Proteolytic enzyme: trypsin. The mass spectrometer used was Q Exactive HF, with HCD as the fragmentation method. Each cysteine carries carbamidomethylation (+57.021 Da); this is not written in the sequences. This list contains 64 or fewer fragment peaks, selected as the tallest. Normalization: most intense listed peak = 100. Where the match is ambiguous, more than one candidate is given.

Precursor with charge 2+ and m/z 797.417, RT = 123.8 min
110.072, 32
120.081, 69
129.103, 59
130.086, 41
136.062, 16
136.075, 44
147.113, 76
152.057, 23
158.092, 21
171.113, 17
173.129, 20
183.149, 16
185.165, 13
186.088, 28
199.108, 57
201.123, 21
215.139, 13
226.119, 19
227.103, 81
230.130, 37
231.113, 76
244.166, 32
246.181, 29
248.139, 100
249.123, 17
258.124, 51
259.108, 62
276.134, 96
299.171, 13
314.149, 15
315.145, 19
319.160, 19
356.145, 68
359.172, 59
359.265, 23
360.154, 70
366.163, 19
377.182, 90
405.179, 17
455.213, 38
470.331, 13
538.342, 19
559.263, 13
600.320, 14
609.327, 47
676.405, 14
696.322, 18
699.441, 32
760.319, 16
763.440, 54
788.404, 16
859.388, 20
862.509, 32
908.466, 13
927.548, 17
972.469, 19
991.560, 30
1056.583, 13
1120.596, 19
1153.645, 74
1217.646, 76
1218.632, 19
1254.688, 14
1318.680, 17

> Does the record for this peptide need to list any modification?
Yes, it has oxidation on M10.

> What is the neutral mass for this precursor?
Computed: 1592.819 Da. Method: (m/z − 1.00728) × 2.

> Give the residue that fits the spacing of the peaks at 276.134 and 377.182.
Spacing 101.048 -> threonine (T), residue mass 101.048.

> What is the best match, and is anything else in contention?
QFTPEEVSAM[Oxidation]VLVK (99%)

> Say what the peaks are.
147.113 = y1, 246.181 = y2, 359.265 = y3, 676.405 = y6, 763.440 = y7, 862.509 = y8, 991.560 = y9, 1120.596 = y10, 1217.646 = y11, 609.327 = y11++, 276.134 = b2, 377.182 = b3, 129.103 = y1-H2O, 130.086 = y1-NH3, 699.441 = y7-CH4SO, 927.548 = y9-CH4SO, 1153.645 = y11-CH4SO, 600.320 = y11-H2O++, 1254.688 = y12-CH4SO, 258.124 = b2-H2O, 259.108 = b2-NH3, 359.172 = b3-H2O, 360.154 = b3-NH3, 248.139 = a2, 788.404 = prec-H2O++, 171.113 = int TP-CO, 199.108 = int TP, 227.103 = int PE, 231.113 = int FT-H2O, 249.123 = int FT, 356.145 = int PEE, 405.179 = int VSAM[Oxidation], 455.213 = int PEEV, 120.081 = immonium F

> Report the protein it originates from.
Heat shock 70 kDa protein C (hsp-3, P27420, Caenorhabditis elegans), residues 144 to 157.

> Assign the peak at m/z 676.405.
The peak at m/z 676.405 is assigned to y6, which represents the last 6 residues (AMVLVK), charge 1+.

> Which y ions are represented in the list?
y1, y2, y3, y6, y7, y8, y9, y10 and y11.

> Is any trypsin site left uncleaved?
It has none.